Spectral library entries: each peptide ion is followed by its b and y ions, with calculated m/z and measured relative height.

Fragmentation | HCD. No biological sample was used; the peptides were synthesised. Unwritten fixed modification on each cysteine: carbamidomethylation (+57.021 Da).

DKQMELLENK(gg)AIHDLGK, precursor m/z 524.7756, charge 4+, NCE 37
147.1128/490 "y1"; 204.1343/780 "y2"; 228.1343/60 "y6^3+"; 244.1292/240 "b2"; 285.1557/150 "y5^2+"; 317.2183/680 "y3"; 372.1878/540 "b3"; 373.1811/80 "b6^2+";
377.2163/70 "y7^2+"; 432.2453/610 "y4"; 498.2853/420 "y8^2+"; 503.2282/320 "b4"; 555.3067/410 "y9^2+"; 569.3042/1000 "y5"; 619.8280/230 "y10^2+"; 632.2708/770 "b5";
676.3701/210 "y11^2+"; 682.3882/540 "y6"; 745.3549/560 "b6"; 753.4254/730 "y7"; 995.5632/120 "y8"; 1109.6062/120 "y9"; 1238.6488/70 "y10"

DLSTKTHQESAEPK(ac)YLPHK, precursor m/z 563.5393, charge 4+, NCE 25
147.1128/100 "y1"; 229.1183/250 "b2"; 284.1717/40 "y2"; 316.1503/40 "b3"; 329.1896/20 "y5^2+"; 381.2245/310 "y3"; 392.2034/20 "b7^2+"; 404.5522/10 "y10^3+";
414.2423/10 "y6^2+"; 456.2327/90 "b8^2+"; 462.7687/830 "y7^2+"; 490.2525/50 "y12^3+"; 494.3085/140 "y4"; 520.7540/70 "b9^2+"; 527.2900/20 "y8^2+"; 532.2618/60 "b14^3+";
562.8086/20 "y9^2+"; 569.6214/10 "y14^3+"; 586.6162/20 "b15^3+"; 599.7886/80 "b11^2+"; 606.3246/70 "y10^2+"; 612.3197/50 "y15^3+"; 646.0023/130 "y16^3+"; 646.3406/180 "b6";
657.3719/440 "y5"; 664.3099/540 "b12^2+"; 670.8459/70 "y11^2+"; 675.0129/1000 "y17^3+"; 702.3481/120 "b18^3+"; 712.7076/10 "y18^3+"; 712.8362/70 "b13^2+"; 783.3995/80 "b7";
797.8890/190 "b14^2+"; 827.4774/60 "y6"; 879.4207/50 "b15^2+"; 924.5302/150 "y7"; 1327.6124/40 "b12"

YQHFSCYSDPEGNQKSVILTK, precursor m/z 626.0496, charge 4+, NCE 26
147.1128/40 "y1"; 248.1605/40 "y2"; 292.1292/20 "b2"; 361.2445/30 "y3"; 412.1632/50 "b6^2+"; 429.1881/40 "b3"; 438.5856/270 "y12^3+"; 474.3286/30 "y4";
476.9279/30 "y13^3+"; 493.6949/50 "b7^2+"; 537.2109/50 "b8^2+"; 544.3271/80 "y10^2+"; 560.2931/10 "y15^3+"; 594.7244/100 "b9^2+"; 608.8484/40 "y11^2+"; 613.6366/30 "y16^3+";
657.3748/1000 "y12^2+"; 660.4291/40 "y6"; 663.2885/50 "b5"; 714.8883/260 "y13^2+"; 737.3564/10 "y19^3+"; 758.4043/390 "y14^2+"; 823.3192/130 "b6"; 839.9360/100 "y15^2+";
986.3825/40 "b7"; 1073.4146/10 "b8"; 1087.6470/30 "y10"; 1188.4415/40 "b9"